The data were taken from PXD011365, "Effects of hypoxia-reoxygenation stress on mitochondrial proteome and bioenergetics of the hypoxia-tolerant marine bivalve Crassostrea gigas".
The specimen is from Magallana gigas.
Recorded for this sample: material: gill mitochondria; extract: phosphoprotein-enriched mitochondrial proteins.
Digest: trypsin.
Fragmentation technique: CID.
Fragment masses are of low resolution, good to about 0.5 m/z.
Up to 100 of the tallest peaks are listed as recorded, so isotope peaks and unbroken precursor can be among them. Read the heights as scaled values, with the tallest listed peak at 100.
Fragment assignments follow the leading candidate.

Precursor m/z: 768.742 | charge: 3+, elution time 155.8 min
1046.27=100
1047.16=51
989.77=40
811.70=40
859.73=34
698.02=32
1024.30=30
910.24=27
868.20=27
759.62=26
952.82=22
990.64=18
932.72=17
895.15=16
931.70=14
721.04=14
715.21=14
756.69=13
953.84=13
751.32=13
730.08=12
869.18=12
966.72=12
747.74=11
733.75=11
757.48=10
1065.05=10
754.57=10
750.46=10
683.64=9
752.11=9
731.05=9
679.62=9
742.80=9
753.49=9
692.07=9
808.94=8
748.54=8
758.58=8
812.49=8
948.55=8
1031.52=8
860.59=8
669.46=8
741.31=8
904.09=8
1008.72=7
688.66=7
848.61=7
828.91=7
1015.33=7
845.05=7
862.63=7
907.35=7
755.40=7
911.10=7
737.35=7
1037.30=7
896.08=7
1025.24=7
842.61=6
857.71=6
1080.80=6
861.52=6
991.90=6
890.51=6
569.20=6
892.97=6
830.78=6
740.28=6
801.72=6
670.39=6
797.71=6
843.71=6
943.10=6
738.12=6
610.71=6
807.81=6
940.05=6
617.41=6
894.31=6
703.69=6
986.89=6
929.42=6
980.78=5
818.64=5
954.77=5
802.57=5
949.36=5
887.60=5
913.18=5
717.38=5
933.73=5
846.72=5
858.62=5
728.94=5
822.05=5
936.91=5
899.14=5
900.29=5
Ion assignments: 859.73 is y15^2 | 910.24 is y16^2 | 929.42 is b10 | 948.55 is y8 | 949.36 is y8+i | 966.72 is y17^2 | 1024.30 is y18^2
Call: GSIDLTGLGDIKWDELFSLPK
Match confidence: 98%
Backbone bonds with an ion: 6 of 20
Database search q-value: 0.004
Neutral mass: 2303.204 Da
Residues whose order the peaks leave open: G1-I3, G7-D10, I11-W13, D14-K21